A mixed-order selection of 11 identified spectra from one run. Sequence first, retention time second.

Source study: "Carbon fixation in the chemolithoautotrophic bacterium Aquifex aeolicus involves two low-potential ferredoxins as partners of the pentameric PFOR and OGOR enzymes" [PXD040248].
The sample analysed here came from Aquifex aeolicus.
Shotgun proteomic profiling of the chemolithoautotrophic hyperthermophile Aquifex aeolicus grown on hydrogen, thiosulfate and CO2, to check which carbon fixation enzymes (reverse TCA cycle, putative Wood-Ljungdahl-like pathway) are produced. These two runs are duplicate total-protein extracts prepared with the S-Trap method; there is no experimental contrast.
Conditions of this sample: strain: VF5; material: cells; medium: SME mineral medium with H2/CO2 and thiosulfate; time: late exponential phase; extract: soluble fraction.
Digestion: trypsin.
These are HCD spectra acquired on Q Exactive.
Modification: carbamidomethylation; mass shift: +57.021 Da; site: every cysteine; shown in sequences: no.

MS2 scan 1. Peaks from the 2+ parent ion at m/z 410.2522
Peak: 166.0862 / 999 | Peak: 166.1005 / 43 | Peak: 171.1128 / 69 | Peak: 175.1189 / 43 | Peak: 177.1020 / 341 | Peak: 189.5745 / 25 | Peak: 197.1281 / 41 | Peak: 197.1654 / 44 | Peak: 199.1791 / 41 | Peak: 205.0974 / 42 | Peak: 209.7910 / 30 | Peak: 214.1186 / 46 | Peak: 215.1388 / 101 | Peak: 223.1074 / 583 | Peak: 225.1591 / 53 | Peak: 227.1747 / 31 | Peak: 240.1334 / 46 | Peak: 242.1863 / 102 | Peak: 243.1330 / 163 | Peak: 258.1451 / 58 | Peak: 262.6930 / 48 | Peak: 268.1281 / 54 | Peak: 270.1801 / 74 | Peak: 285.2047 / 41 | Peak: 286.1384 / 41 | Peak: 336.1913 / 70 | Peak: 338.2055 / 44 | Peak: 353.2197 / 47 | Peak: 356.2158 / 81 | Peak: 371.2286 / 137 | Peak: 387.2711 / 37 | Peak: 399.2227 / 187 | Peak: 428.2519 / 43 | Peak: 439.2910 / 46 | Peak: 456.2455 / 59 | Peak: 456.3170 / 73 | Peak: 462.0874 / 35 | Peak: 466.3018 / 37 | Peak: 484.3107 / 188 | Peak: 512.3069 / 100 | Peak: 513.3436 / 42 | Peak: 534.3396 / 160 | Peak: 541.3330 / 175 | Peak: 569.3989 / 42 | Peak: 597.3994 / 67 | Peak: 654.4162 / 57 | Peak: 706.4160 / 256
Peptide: LKELLGF (0.99)
Interpreted peaks: y1 (166.0862), y2 (223.1074), y3 (336.1913), y6 (706.4160), b2 (242.1863), b3 (371.2286), b4 (484.3107), b5 (597.3994), b6 (654.4162), y2-H2O (205.0974), b2-NH3 (225.1591), b3-H2O (353.2197), b4-H2O (466.3018), a4 (456.3170), a5 (569.3989), LG internal (171.1128), LL-CO internal (199.1791), EL-CO internal (215.1388), LL internal (227.1747), KE-H2O internal (240.1334), EL internal (243.1330), KE internal (258.1451), ELL-H2O internal (338.2055), ELL internal (356.2158)
RT (min): 106.6

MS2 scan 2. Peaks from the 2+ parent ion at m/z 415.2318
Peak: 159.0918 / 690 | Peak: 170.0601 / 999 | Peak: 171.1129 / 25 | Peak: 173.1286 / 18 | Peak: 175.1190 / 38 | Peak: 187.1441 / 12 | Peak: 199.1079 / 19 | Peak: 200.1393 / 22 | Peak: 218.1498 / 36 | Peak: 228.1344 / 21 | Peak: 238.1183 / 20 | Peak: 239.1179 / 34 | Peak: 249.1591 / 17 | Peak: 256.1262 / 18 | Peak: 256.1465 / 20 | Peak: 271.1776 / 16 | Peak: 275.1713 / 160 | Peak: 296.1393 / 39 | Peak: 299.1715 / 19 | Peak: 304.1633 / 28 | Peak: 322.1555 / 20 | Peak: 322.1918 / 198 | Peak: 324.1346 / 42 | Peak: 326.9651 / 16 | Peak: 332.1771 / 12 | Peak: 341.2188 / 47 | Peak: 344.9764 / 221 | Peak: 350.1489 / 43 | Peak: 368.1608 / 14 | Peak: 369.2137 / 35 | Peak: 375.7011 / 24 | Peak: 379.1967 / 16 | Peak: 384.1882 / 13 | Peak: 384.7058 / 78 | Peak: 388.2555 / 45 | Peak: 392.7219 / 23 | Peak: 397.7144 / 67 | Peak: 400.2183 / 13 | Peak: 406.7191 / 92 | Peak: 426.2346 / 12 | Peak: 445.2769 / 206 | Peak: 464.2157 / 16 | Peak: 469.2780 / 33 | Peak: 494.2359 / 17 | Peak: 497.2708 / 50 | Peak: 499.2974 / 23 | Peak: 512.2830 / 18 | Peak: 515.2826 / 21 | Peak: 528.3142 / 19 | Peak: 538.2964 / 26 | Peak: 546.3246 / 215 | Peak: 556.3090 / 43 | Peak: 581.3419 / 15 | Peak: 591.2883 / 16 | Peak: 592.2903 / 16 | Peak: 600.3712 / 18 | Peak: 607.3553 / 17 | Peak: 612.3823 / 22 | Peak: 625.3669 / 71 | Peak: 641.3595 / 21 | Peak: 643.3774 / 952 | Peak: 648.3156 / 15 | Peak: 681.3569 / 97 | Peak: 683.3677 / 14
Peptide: WPTGIGAK (0.99)
Interpreted peaks: y2 (218.1498), y3 (275.1713), y4 (388.2555), y5 (445.2769), y6 (546.3246), y7 (643.3774), y7++ (322.1918), y2-H2O (200.1393), y6-H2O (528.3142), y7-H2O (625.3669), a2 (256.1465), precursor-NH3++ (406.7191), GI internal (171.1129), PT internal (199.1079), GIG internal (228.1344), GIGA internal (299.1715), PTGI internal (369.2137), PTGIG internal (426.2346), PTGIGA internal (497.2708), immonium W (159.0918)
RT (min): 60.7

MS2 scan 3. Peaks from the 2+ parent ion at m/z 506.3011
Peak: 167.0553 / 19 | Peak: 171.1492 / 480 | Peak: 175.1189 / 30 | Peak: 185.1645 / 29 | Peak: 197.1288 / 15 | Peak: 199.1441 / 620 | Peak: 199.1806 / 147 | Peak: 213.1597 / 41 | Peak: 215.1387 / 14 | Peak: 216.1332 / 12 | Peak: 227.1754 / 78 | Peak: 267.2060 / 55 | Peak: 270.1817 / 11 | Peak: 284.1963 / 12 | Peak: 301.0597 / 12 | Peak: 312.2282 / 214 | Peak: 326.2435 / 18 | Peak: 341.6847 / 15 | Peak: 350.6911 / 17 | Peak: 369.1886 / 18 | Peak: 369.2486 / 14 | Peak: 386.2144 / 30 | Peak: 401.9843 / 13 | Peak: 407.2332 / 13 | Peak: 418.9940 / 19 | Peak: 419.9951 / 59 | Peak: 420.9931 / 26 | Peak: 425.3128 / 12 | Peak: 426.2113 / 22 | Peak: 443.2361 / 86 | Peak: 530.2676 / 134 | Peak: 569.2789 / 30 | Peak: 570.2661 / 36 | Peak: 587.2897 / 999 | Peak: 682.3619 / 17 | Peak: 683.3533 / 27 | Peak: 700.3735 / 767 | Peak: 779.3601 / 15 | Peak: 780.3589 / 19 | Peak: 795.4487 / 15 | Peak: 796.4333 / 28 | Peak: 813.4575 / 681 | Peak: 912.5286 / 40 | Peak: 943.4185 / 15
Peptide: VVILGSGPNR (0.99)
Interpreted peaks: y1 (175.1189), y3 (386.2144), y4 (443.2361), y5 (530.2676), y6 (587.2897), y7 (700.3735), y7++ (350.6911), y8 (813.4575), y8++ (407.2332), y9 (912.5286), b2 (199.1441), b3 (312.2282), b4 (425.3128), y3-NH3 (369.1886), y4-NH3 (426.2113), y6-H2O (569.2789), y6-NH3 (570.2661), y7-H2O (682.3619), y7-NH3 (683.3533), y7-H2O++ (341.6847), y8-H2O (795.4487), y8-NH3 (796.4333), a2 (171.1492), VI-CO internal (185.1645), IL-CO internal (199.1806), VI internal (213.1597), IL internal (227.1754), ILG internal (284.1963), VIL internal (326.2435)
RT (min): 56.4

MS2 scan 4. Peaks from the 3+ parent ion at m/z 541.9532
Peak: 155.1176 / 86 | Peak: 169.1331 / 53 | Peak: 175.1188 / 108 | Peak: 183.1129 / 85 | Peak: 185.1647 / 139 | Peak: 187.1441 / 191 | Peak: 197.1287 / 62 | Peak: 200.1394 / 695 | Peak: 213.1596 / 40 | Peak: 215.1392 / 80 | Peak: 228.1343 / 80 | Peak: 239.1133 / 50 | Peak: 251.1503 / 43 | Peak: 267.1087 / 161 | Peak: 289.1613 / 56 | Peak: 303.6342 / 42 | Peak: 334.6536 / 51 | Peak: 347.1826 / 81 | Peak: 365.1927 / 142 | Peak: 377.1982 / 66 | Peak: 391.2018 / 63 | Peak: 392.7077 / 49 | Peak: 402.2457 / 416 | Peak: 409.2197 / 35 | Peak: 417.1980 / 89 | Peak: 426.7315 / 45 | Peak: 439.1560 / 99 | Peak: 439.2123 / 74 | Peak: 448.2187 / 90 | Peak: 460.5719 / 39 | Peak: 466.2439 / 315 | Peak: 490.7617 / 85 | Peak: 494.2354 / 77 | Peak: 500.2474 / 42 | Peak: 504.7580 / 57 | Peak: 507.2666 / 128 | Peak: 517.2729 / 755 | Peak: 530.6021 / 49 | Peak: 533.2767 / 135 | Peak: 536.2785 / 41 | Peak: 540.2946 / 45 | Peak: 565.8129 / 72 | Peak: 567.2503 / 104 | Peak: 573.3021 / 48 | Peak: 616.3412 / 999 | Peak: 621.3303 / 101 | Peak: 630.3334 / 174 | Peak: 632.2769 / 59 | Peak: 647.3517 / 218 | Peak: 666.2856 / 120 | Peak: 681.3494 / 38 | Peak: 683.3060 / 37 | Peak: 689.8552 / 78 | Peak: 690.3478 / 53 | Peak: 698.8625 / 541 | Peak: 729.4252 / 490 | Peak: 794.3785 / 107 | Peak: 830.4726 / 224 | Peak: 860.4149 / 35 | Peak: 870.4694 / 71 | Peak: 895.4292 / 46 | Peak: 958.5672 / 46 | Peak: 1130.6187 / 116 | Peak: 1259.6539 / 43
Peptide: NIHEGDKTLVDLNR (0.99)
Interpreted peaks: y1 (175.1188), y2 (289.1613), y3 (402.2457), y4 (517.2729), y5 (616.3412), y6 (729.4252), y7 (830.4726), y8 (958.5672), y10 (1130.6187), y10++ (565.8129), y11 (1259.6539), y11++ (630.3334), y12++ (698.8625), b2 (228.1343), b3 (365.1927), b4 (494.2354), b6 (666.2856), b7 (794.3785), b8 (895.4292), b8++ (448.2187), b9++ (504.7580), y4-NH3 (500.2474), y11-H2O++ (621.3303), y12-H2O++ (689.8552), y12-NH3++ (690.3478), b3-H2O (347.1826), b8-H2O++ (439.2123), a2 (200.1394), a4 (466.2439), precursor-NH3+++ (536.2785), LV-CO internal (185.1647), TL-CO internal (187.1441), TL-H2O internal (197.1287), LV internal (213.1596), TL internal (215.1392), HE-CO internal (239.1133), IH internal (251.1503), HE internal (267.1087), HEGD internal (439.1560)
RT (min): 55.6

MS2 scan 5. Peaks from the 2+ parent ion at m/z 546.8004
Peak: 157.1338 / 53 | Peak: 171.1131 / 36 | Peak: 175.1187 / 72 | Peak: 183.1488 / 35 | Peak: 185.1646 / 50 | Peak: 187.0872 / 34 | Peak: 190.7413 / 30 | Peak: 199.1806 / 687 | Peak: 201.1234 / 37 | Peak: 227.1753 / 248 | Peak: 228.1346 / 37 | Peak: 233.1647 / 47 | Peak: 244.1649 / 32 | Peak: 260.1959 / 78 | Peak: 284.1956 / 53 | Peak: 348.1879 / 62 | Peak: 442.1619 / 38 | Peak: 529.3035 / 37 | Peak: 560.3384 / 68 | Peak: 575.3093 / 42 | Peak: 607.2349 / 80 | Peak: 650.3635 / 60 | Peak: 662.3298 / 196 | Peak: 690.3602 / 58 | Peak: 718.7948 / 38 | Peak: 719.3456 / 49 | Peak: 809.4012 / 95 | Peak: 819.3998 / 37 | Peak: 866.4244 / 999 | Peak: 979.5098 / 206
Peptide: LLGFSGEEIK (0.99)
Interpreted peaks: y2 (260.1959), y6 (662.3298), y7 (809.4012), y8 (866.4244), y9 (979.5098), b2 (227.1753), b3 (284.1956), b6 (575.3093), a2 (199.1806), LG internal (171.1131)
RT (min): 97.5

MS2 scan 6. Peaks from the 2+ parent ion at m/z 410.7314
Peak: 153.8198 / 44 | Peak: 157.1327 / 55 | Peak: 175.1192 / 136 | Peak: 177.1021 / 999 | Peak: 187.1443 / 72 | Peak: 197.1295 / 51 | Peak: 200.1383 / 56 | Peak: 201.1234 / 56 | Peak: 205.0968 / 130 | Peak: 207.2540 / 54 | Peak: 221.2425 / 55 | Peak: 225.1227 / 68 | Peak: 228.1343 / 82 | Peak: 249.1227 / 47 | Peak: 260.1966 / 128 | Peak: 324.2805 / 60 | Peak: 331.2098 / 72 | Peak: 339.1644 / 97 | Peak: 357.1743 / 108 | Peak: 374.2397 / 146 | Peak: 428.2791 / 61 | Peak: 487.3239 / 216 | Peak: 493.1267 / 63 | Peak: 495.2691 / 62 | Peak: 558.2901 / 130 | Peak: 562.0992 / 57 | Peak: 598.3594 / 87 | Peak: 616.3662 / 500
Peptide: GFELNLK (0.95)
Interpreted peaks: y2 (260.1966), y3 (374.2397), y4 (487.3239), y5 (616.3662), b2 (205.0968), y5-H2O (598.3594), a2 (177.1021), LN-CO internal (200.1383), LN internal (228.1343), ELN-H2O internal (339.1644), ELN internal (357.1743)
RT (min): 80.5

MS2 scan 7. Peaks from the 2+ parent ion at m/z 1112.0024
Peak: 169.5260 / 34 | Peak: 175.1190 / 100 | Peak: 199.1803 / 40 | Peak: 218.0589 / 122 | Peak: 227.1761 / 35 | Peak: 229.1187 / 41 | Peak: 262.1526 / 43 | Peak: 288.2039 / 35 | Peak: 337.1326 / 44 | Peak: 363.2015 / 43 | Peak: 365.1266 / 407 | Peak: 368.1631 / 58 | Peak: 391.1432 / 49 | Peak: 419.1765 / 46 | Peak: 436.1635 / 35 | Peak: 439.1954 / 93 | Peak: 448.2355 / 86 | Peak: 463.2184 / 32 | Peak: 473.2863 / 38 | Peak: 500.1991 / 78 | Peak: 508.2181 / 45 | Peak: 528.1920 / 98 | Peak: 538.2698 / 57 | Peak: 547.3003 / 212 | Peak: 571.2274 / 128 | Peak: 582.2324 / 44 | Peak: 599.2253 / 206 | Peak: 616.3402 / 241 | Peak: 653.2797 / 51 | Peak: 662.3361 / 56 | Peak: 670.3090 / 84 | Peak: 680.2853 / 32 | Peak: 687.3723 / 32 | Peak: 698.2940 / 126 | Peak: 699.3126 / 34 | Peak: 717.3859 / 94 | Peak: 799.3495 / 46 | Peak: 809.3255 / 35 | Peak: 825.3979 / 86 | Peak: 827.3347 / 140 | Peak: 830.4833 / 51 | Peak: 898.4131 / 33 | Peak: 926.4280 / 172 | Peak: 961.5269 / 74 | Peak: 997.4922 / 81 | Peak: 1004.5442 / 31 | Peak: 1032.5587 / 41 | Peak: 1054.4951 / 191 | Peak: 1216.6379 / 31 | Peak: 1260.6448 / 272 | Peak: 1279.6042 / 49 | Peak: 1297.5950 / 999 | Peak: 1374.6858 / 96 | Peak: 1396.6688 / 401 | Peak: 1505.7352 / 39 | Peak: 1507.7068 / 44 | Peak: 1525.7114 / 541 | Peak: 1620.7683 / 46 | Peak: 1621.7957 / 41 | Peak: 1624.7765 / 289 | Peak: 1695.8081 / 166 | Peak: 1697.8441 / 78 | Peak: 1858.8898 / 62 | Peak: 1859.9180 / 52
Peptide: CGFYAVEVWGGATYDVCLR (0.99)
Interpreted peaks: y1 (175.1190), y2 (288.2039), y3 (448.2355), y4 (547.3003), y5 (662.3361), y6 (825.3979), y7 (926.4280), y8 (997.4922), y9 (1054.4951), y11 (1297.5950), y12 (1396.6688), y13 (1525.7114), y14 (1624.7765), y15 (1695.8081), y16 (1858.8898), b2 (218.0589), b3 (365.1266), b4 (528.1920), b5 (599.2253), b6 (698.2940), b7 (827.3347), y11-H2O (1279.6042), y13-H2O (1507.7068), b6-H2O (680.2853), b7-H2O (809.3255), a3 (337.1326), a4 (500.1991), VE internal (229.1187), GFY internal (368.1631), GFYA internal (439.1954), YAVE internal (463.2184)
RT (min): 141.2

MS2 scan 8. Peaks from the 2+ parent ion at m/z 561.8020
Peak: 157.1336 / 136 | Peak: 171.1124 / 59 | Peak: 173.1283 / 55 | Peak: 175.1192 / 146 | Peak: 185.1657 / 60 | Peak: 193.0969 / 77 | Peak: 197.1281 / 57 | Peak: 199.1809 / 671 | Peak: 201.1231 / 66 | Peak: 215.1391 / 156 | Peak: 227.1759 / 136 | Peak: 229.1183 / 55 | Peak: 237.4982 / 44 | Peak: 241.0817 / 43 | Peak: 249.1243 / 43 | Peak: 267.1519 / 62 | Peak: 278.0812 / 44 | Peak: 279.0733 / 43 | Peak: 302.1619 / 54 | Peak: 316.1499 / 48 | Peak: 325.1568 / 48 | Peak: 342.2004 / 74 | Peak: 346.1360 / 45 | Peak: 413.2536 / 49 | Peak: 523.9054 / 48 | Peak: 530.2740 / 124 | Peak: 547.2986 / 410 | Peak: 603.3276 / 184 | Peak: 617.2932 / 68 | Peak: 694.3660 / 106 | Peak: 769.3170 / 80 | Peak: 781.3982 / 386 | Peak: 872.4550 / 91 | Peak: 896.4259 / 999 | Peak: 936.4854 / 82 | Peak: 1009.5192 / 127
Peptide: LIDSFPFQR (0.99)
Interpreted peaks: y1 (175.1192), y4 (547.2986), y5 (694.3660), y6 (781.3982), y7 (896.4259), y8 (1009.5192), b2 (227.1759), b3 (342.2004), y4-NH3 (530.2740), a2 (199.1809), ID-CO internal (201.1231), ID internal (229.1183), IDS internal (316.1499)
RT (min): 109.9

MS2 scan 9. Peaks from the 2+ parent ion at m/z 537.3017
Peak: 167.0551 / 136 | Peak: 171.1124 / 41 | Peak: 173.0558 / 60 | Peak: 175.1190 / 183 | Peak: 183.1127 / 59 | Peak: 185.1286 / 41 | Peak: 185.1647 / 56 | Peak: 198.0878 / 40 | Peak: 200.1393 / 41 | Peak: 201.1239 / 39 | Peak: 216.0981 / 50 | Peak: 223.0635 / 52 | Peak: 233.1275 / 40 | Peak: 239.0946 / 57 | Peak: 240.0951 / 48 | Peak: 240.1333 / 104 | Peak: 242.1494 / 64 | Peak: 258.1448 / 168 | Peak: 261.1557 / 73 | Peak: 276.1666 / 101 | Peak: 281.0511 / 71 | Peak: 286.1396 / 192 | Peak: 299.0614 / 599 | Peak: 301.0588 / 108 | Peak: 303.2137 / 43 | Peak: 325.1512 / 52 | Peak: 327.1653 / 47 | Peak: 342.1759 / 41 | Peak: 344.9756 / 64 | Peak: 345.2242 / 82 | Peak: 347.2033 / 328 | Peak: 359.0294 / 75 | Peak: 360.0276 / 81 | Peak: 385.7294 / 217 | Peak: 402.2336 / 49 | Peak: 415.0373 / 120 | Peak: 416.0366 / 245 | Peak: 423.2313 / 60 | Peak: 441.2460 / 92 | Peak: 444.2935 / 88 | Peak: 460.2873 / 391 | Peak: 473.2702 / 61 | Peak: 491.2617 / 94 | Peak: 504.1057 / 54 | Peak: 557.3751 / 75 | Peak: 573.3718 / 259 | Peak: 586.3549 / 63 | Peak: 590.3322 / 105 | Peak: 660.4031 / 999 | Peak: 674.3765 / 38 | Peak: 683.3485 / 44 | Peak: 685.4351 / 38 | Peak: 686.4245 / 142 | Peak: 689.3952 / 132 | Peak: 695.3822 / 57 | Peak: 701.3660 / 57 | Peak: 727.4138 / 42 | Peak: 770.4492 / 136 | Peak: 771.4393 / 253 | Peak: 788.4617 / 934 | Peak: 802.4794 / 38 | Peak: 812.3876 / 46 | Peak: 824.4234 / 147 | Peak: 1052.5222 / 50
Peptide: DGIQSLLATR (0.99)
Interpreted peaks: y1 (175.1190), y2 (276.1666), y3 (347.2033), y4 (460.2873), y5 (573.3718), y6 (660.4031), y7 (788.4617), b2 (173.0558), b3 (286.1396), y7-H2O (770.4492), y7-NH3 (771.4393), y7-H2O++ (385.7294), a3 (258.1448), GI internal (171.1124), SL-H2O internal (183.1127), LA internal (185.1286), QS-H2O internal (198.0878), SL internal (201.1239), QS internal (216.0981), IQ internal (242.1494)
RT (min): 108.2

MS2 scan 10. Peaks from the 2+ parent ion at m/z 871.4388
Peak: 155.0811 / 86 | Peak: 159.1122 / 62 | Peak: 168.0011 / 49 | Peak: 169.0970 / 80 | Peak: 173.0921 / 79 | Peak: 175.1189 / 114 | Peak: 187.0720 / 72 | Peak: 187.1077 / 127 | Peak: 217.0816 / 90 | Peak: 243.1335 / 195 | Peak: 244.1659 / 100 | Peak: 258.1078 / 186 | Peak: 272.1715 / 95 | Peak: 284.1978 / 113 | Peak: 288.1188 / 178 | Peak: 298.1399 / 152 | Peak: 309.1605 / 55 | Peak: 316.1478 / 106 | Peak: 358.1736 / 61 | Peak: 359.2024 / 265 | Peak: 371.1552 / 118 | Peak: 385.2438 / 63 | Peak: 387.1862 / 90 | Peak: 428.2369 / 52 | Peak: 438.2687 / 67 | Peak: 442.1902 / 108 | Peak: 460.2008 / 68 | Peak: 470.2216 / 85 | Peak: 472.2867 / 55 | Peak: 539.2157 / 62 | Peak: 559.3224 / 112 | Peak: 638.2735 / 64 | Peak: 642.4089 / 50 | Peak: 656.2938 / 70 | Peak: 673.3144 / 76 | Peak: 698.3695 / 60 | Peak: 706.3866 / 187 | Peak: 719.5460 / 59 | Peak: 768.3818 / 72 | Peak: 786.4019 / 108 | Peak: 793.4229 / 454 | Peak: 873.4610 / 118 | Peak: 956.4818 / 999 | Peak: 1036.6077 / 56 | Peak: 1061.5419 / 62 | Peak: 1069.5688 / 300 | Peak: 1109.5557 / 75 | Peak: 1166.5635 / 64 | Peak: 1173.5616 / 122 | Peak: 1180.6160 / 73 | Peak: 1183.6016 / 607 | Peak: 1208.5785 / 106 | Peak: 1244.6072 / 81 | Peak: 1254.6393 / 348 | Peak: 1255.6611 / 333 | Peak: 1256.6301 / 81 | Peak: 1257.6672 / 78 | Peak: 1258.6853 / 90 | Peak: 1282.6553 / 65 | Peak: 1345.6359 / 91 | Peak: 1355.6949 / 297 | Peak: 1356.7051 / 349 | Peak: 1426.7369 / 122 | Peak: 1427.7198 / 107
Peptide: VSEATANIYSFSISPR (0.99)
Interpreted peaks: y1 (175.1189), y2 (272.1715), y3 (359.2024), y4 (472.2867), y5 (559.3224), y6 (706.3866), y7 (793.4229), y8 (956.4818), y9 (1069.5688), y10 (1183.6016), y11 (1254.6393), y12 (1355.6949), y13 (1426.7369), b2 (187.1077), b3 (316.1478), b4 (387.1862), b7 (673.3144), b8 (786.4019), b2-H2O (169.0970), b3-H2O (298.1399), b5-H2O (470.2216), b7-NH3 (656.2938), b8-H2O (768.3818), a2 (159.1122), AT-H2O internal (155.0811), AT internal (173.0921), SE internal (217.0816), SEA internal (288.1188), ATAN internal (358.1736), y12 isotope (1356.7051)
RT (min): 117.7

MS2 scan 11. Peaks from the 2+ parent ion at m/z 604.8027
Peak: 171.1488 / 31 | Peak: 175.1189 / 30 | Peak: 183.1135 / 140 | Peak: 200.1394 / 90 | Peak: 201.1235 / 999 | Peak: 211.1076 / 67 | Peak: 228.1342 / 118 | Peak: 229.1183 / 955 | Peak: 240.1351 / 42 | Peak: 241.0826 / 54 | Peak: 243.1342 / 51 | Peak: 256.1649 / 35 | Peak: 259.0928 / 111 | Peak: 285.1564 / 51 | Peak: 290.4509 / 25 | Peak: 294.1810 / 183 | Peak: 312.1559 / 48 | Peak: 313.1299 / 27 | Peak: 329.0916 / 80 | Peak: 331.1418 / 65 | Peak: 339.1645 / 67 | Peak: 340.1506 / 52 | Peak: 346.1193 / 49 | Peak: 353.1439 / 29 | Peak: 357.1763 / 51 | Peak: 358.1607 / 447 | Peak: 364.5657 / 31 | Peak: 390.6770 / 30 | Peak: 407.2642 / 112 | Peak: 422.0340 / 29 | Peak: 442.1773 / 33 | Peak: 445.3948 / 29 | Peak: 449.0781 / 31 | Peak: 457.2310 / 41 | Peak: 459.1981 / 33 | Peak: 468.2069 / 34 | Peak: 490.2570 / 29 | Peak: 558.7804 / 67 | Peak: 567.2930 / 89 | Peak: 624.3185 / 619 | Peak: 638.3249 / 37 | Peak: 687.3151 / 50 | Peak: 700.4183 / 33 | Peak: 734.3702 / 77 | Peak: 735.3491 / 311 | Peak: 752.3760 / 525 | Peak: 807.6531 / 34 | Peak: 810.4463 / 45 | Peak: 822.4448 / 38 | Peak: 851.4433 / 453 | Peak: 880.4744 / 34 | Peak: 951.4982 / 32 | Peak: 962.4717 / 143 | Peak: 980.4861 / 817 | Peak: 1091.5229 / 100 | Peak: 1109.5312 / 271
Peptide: VEEVQGCLFK (0.99)
Interpreted peaks: y2 (294.1810), y3 (407.2642), y4 (567.2930), y5 (624.3185), y6 (752.3760), y7 (851.4433), y8 (980.4861), y9 (1109.5312), b2 (229.1183), b3 (358.1607), b4 (457.2310), y6-NH3 (735.3491), y8-H2O (962.4717), y9-H2O (1091.5229), b2-H2O (211.1076), b3-H2O (340.1506), a2 (201.1235), VQ-CO internal (200.1394), VQ internal (228.1342), EE-H2O internal (241.0826), EE internal (259.0928), VQG internal (285.1564), GCL internal (331.1418), EVQ-H2O internal (339.1645), QGC internal (346.1193), EVQ internal (357.1763), QGCL internal (459.1981)
RT (min): 75.6